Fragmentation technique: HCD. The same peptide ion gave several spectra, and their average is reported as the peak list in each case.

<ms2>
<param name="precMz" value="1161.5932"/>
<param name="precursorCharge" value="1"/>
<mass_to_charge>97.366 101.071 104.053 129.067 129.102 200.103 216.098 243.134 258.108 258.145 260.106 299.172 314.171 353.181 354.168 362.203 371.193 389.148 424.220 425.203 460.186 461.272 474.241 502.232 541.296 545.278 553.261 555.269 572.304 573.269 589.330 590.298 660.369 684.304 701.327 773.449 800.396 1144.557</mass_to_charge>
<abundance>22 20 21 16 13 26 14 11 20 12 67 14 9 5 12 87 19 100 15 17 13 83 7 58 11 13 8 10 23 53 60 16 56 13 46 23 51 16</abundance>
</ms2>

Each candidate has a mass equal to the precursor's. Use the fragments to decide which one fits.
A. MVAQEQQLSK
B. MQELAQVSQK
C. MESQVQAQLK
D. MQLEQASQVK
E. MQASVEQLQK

Answer: B

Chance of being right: 99%
Peak identities: imm Q at 101.071 | imm M at 104.053 | y1-H2O+ at 129.102 | AQ internal at 200.103 | SQ internal at 216.098 | EL internal at 243.134 | QE internal at 258.108 | b2+ at 260.106 | AQV internal at 299.172 | ELA internal at 314.171 | QEL-H2O internal at 353.181 | y3+ at 362.203 | QEL internal at 371.193 | b3+ at 389.148 | y4+ at 461.272 | a4+ at 474.241 | b4+ at 502.232 | a5+ at 545.278 | y5-NH3+ at 572.304 | b5+ at 573.269 | y5+ at 589.330 | y6+ at 660.369 | b6-NH3+ at 684.304 | b6+ at 701.327 | y7+ at 773.449 | b7+ at 800.396 | p-NH3+ at 1144.557